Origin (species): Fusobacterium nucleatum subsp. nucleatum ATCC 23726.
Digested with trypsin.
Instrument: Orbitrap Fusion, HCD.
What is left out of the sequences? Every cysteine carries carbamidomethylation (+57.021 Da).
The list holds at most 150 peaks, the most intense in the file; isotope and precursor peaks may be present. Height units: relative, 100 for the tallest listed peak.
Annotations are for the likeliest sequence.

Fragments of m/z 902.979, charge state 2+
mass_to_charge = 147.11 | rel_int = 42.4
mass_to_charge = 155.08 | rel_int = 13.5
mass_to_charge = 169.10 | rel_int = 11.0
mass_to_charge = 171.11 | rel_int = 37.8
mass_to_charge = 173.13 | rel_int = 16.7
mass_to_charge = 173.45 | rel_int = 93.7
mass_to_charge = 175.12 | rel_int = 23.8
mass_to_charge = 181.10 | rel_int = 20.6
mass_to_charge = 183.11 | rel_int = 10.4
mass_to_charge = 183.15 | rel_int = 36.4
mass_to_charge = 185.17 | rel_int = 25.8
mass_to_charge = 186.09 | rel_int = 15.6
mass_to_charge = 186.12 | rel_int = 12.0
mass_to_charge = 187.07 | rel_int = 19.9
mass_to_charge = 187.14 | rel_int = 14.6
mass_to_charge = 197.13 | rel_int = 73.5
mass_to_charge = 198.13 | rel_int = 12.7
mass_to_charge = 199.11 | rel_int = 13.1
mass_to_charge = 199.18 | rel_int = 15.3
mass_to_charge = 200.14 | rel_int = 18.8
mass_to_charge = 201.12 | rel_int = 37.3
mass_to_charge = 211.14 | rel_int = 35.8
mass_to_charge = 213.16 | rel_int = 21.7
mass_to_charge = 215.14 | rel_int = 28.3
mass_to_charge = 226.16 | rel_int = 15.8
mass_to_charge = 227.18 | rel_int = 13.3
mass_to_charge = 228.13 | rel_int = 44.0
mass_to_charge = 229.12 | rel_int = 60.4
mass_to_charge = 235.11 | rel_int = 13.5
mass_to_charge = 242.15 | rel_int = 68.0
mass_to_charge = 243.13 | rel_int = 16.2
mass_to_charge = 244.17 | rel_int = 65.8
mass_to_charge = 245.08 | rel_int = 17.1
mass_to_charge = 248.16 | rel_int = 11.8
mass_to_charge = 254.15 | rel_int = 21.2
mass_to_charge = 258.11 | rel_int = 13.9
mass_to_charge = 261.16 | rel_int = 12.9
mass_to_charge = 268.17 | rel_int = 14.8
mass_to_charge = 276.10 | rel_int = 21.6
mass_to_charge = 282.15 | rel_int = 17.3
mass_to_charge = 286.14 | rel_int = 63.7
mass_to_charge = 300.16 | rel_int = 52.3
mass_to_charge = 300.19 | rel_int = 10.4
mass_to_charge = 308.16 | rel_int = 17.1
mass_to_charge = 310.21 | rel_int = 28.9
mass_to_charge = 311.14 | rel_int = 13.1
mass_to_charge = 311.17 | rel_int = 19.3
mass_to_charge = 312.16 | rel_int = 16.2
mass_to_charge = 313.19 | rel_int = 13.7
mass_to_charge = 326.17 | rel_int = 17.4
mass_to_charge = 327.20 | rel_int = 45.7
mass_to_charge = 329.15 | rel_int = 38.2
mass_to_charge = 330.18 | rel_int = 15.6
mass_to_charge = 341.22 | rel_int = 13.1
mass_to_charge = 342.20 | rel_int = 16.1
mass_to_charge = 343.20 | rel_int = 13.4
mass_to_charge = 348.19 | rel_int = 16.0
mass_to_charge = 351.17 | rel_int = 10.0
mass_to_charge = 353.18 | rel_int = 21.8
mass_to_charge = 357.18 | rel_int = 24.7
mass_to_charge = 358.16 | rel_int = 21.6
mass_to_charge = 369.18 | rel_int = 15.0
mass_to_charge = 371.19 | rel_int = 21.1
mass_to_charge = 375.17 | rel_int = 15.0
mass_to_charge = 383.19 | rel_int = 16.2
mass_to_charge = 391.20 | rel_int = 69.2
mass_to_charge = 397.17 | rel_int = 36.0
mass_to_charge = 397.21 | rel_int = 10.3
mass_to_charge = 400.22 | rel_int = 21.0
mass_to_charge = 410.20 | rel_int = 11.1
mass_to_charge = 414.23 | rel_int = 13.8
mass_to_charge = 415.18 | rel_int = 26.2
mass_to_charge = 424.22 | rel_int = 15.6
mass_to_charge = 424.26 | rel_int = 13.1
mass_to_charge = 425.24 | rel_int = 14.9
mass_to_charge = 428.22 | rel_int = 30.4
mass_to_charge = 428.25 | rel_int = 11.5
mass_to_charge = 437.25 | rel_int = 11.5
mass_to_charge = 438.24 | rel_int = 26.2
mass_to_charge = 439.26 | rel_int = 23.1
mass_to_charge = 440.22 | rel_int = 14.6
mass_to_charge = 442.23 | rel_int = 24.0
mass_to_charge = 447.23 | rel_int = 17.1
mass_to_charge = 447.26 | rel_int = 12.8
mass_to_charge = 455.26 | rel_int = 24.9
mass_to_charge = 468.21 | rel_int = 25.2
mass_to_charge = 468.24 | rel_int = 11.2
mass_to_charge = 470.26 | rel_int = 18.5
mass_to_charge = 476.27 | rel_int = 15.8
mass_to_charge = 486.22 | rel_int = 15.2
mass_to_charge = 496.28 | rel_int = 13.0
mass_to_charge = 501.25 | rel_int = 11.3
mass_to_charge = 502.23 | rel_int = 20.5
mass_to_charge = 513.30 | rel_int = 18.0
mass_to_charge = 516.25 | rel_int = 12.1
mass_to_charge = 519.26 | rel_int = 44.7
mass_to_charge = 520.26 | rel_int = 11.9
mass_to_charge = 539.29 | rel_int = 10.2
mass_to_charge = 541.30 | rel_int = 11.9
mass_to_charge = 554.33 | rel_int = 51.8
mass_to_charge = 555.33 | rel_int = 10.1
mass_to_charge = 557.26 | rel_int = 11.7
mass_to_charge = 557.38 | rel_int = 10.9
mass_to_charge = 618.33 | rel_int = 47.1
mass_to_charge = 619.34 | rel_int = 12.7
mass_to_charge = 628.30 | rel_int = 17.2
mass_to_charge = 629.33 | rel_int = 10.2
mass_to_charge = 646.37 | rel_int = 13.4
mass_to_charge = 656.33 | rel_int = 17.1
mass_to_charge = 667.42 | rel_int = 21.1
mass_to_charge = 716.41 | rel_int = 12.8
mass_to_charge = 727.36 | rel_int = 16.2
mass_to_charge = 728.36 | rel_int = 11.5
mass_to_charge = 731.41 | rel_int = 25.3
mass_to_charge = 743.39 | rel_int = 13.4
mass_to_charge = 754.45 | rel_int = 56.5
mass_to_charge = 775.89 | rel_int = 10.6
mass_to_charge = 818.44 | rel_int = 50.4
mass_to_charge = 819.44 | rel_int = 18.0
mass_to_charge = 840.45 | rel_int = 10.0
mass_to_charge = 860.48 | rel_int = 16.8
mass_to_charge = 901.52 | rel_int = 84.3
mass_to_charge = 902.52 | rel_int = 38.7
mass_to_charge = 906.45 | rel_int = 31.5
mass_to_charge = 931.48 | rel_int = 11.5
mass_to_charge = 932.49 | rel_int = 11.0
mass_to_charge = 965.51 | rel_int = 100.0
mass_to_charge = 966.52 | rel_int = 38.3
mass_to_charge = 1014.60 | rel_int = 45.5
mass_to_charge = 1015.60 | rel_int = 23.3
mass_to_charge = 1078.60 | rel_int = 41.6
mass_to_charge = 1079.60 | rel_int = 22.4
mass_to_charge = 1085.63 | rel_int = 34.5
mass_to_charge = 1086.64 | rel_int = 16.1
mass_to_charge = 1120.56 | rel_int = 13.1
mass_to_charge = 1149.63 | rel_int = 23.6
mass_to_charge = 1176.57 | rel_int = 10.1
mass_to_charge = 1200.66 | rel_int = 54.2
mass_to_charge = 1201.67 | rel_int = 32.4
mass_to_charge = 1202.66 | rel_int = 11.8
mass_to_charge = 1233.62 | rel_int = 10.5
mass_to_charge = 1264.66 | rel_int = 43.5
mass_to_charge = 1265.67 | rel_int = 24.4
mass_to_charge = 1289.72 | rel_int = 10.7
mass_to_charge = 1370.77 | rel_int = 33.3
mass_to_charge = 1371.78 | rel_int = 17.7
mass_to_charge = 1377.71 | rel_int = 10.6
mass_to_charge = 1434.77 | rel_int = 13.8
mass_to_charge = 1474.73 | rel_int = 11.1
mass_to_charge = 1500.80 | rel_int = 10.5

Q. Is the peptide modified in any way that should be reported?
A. Yes. What should be reported: oxidation on M15.

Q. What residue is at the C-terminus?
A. That is lysine (K).

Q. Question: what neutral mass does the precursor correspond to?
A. Neutral mass = 2 × (m/z − 1.00728) = 1803.943 Da.

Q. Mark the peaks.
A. 147.11 -> y1; 226.16 -> y2-H2O; 242.15 -> b3; 244.17 -> y2; 282.15 -> int AVE-H2O; 286.14 -> int VEG; 300.16 -> int AVE; 300.19 -> int SIV; 327.20 -> y3-CH4SO; 330.18 -> int LFS-H2O; 341.22 -> int IVQ; 343.20 -> a4; 348.19 -> int LFS; 353.18 -> b4-H2O; 357.18 -> int AVEG; 371.19 -> b4; 375.17 -> int VQM[Oxidation]; 391.20 -> y3; 400.22 -> a5; 410.20 -> b5-H2O; 415.18 -> int EGLD; 428.22 -> b5; 428.25 -> int SIVQ; 447.23 -> int DALF; 447.26 -> int FSIV; 455.26 -> y4-CH4SO; 501.25 -> y4-H2O; 502.23 -> y4-NH3; 513.30 -> a6; 519.26 -> y4; 520.26 -> y4 isotope; 541.30 -> b6; 554.33 -> y5-CH4SO; 555.33 -> y5-CH4SO isotope; 618.33 -> y5; 619.34 -> y5 isotope; 656.33 -> b7; 667.42 -> y6-CH4SO; 727.36 -> b8; 728.36 -> b8 isotope; 731.41 -> y6; 754.45 -> y7-CH4SO; 818.44 -> y7; 819.44 -> y7 isotope; 840.45 -> b9; 901.52 -> y8-CH4SO; 902.52 -> y8-CH4SO isotope; 965.51 -> y8; 966.52 -> y8 isotope; 1014.60 -> y9-CH4SO; 1015.60 -> y9-CH4SO isotope; 1078.60 -> y9; 1079.60 -> y9 isotope; 1085.63 -> y10-CH4SO; 1086.64 -> y10-CH4SO isotope; 1149.63 -> y10; 1200.66 -> y11-CH4SO; 1201.67 -> y11-CH4SO isotope; 1202.66 -> y11-CH4SO 2nd isotope; 1264.66 -> y11; 1265.67 -> y11 isotope; 1370.77 -> y13-CH4SO; 1371.78 -> y13-CH4SO isotope; 1434.77 -> y13

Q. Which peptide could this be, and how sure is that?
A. AAVEGLDALFSIVQM[Oxidation]PK
P(correct): 99%

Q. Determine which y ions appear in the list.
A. y1, y2, y3, y4, y5, y6, y7, y8, y9, y10, y11 and y13.

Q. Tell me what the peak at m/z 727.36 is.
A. That's b8 at m/z 727.36, in other words the first 8 residues (AAVEGLDA), charge 1+.

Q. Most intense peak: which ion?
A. What appears at m/z 965.51 is y8, namely the last 8 residues (FSIVQMPK), charge 1+.